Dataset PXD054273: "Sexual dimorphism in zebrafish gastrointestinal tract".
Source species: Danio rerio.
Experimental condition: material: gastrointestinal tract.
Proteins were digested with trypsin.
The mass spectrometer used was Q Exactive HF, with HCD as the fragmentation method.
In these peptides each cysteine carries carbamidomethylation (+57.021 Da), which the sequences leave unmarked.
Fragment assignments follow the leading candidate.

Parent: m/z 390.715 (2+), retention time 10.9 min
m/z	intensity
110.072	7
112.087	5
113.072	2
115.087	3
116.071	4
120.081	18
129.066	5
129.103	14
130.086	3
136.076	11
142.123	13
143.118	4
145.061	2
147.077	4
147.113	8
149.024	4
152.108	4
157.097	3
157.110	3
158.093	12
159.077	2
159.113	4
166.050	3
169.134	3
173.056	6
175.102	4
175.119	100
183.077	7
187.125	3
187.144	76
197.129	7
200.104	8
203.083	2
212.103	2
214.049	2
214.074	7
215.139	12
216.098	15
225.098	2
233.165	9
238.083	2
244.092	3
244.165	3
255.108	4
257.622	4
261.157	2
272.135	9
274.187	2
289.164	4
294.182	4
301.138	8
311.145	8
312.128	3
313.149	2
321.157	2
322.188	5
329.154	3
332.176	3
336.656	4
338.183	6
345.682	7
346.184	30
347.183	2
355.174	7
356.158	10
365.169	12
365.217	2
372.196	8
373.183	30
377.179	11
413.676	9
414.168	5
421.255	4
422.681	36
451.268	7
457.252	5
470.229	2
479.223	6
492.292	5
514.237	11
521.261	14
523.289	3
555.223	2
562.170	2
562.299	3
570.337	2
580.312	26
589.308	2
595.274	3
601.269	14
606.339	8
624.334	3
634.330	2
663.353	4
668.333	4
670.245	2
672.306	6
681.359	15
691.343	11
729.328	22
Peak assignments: y1 = 147.113, y2 = 294.182, y3 = 365.217, y5 = 523.289, y6 = 624.334, y7 = 681.359, b2 = 157.097, b7 = 634.330, y1-NH3 = 130.086, y7-H2O = 663.353, y7-H2O(2+) = 332.176, a2 = 129.103, immonium F = 120.081
Sequence: VGTSAAFK [70%] / VTGQTFK [10%] / none of these [20%]